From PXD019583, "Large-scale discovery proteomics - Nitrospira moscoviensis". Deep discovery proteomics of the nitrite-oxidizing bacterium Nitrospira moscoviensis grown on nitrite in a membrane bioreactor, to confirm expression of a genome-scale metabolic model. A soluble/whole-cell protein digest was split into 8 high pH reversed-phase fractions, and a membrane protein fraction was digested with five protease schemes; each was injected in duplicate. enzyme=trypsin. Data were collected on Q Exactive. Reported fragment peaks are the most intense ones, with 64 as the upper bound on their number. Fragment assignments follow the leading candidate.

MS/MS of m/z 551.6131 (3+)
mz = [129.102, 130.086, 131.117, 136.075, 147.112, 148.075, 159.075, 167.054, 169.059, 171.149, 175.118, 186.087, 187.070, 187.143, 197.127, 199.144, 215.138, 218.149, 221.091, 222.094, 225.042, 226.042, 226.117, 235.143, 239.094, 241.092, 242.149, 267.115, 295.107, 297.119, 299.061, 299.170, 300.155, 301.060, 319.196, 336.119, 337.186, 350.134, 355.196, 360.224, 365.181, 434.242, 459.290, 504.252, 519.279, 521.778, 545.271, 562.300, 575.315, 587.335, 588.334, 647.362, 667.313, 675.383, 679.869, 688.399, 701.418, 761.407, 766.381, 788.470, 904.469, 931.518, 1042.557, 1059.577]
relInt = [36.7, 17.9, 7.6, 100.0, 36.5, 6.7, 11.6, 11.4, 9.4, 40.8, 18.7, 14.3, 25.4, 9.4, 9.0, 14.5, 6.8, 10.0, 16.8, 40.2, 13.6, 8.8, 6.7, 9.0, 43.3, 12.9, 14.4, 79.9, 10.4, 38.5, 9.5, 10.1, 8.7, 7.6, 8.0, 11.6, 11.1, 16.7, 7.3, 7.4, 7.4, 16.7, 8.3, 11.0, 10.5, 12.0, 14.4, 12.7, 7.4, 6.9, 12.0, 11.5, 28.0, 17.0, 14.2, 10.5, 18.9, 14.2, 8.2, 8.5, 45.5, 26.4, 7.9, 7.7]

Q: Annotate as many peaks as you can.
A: 147.112 is y1, 218.149 is y2, 319.196 is y3, 519.279 is y5, 647.362 is y6, 761.407 is y7, 931.518 is y9, 1059.577 is y10, 679.869 is y13++, 295.107 is b2, 129.102 is y1-H2O, 130.086 is y1-NH3, 1042.557 is y10-NH3, 521.778 is y10-NH3++, 267.115 is a2, 299.170 is int LQG, 300.155 is int GEL, 350.134 is int YGE, 136.075 is immonium Y

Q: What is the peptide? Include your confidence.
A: {"MYGELQGLNKAETAK": 0.99}
Probably mixed in: EGQLIQGMVK (2+, m/z 551.80): 187.070 is b2, 434.242 is y4, 562.300 is y5, 675.383 is y6, 788.470 is y7